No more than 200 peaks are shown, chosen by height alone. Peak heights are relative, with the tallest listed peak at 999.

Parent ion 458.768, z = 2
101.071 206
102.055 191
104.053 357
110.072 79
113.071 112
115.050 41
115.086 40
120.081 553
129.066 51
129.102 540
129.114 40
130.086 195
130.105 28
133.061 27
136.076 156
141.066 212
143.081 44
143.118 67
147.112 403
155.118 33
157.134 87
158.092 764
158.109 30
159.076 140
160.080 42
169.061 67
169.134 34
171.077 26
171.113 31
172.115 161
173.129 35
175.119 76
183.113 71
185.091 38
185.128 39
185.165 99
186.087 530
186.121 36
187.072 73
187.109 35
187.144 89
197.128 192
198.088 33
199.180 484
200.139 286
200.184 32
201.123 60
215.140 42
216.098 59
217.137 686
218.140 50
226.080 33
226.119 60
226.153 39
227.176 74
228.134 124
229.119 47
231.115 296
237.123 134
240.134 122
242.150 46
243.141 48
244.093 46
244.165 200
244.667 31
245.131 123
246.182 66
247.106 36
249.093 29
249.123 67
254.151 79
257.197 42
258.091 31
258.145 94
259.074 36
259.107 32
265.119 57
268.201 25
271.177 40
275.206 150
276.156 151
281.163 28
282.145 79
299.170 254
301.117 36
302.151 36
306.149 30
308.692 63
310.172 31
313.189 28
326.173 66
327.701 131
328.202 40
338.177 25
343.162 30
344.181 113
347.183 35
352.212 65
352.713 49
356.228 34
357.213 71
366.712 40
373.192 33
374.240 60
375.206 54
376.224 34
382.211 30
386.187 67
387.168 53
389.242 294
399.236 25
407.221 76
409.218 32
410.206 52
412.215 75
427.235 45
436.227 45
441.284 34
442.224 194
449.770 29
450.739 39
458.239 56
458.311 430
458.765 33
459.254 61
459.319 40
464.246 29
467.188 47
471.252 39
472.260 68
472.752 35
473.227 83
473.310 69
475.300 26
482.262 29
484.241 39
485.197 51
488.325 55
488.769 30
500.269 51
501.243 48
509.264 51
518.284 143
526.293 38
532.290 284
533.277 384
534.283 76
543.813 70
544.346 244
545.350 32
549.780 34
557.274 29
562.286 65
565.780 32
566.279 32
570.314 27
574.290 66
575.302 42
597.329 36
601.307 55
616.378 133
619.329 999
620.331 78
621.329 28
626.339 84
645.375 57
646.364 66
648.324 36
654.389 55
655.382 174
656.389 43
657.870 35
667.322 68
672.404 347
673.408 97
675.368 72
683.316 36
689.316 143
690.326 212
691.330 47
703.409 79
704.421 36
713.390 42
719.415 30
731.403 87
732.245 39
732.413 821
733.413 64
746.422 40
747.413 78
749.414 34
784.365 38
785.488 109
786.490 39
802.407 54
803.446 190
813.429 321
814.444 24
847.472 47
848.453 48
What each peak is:
y(1) +K: 147.112
y(2) +V: 246.182
y(3) +Q: 374.240
y(4) +V: 473.310
y(5) +A: 544.346
y(6) +Q: 672.404
y(7) +L: 785.488
b(2) +ML: 245.131
b(3) +Q: 373.192
y(1)-H2O: 129.102
y(1)-NH3: 130.086
y(3)-H2O: 356.228
y(3)-NH3: 357.213
y(6)-NH3: 655.382
a(2): 217.137
parent-H2O^2: 449.770
parent^2: 458.765
imm(Q): 101.071
imm(M): 104.053
y(1)-H2O+i: 130.105
a(2)+i: 218.140
y(5)+i: 545.350
y(6)-NH3+i: 656.389
y(6)+i: 673.408
y(7)+i: 786.490
Top hit: MLQAVQVK 99%
Chemical formula: C40H73N11O11S; Calculated mass: 915.5212 Da; Explained intensity: 20%; Backbone bonds with an ion: 7 of 7; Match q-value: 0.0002
Apparently also in the isolation window: LIDANTTIPC(cam)KK, 3+, precursor 458.59. Ions: b(2) 227.176, y(2) 275.206, y(4) 532.290, y(5) 645.375, y(6) 746.422, y(7) 847.472

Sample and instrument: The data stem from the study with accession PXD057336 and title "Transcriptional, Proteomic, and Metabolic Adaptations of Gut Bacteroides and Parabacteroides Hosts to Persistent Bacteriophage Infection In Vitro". Digestion of the proteins employed trypsin. The spectra come from Orbitrap Exploris 480, and fragmentation was by HCD.